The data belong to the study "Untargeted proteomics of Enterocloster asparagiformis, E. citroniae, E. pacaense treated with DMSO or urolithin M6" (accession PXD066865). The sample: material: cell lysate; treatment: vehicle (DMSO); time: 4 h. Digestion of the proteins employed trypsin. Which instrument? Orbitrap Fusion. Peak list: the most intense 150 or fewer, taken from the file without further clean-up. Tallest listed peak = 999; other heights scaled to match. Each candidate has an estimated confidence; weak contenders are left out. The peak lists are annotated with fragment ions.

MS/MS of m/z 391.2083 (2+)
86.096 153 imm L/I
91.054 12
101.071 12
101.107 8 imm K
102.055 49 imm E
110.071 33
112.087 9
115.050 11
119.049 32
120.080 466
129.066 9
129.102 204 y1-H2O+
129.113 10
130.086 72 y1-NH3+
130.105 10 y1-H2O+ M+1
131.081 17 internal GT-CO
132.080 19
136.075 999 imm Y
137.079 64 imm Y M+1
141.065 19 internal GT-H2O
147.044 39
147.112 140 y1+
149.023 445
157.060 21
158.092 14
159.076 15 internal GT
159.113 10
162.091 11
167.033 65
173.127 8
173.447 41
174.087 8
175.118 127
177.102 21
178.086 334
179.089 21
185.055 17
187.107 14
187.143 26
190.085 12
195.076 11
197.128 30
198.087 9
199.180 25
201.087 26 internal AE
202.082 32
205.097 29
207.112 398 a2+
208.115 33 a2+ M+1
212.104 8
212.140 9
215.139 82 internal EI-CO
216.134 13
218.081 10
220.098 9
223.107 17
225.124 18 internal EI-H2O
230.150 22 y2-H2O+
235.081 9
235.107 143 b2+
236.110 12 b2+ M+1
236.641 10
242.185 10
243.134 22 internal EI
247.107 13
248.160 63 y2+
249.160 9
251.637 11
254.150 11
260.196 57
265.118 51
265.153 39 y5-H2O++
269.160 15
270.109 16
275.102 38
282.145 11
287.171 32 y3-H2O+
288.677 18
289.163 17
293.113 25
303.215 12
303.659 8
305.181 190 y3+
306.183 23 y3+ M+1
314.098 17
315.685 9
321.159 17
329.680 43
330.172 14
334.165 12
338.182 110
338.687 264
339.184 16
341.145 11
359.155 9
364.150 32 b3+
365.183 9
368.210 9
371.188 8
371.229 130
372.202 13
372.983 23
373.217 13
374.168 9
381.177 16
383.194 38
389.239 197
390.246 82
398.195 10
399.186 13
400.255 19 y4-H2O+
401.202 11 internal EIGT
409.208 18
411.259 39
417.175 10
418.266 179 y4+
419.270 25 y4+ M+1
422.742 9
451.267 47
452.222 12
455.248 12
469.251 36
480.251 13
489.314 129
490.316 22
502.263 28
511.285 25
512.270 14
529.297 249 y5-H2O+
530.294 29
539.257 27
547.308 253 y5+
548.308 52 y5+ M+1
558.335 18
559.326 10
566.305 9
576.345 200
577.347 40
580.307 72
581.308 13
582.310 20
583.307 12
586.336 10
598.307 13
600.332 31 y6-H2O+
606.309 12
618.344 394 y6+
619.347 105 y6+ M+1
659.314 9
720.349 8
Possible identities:
1) YAEIGTK | 0.99
Molecular formula: C35H56N8O12
Monoisotopic mass: 780.4018 Da
Share of listed intensity explained: 49%
Backbone bonds with an ion: 6 of 6
Observed mass: 780.402 Da
Stretches of unproven order: none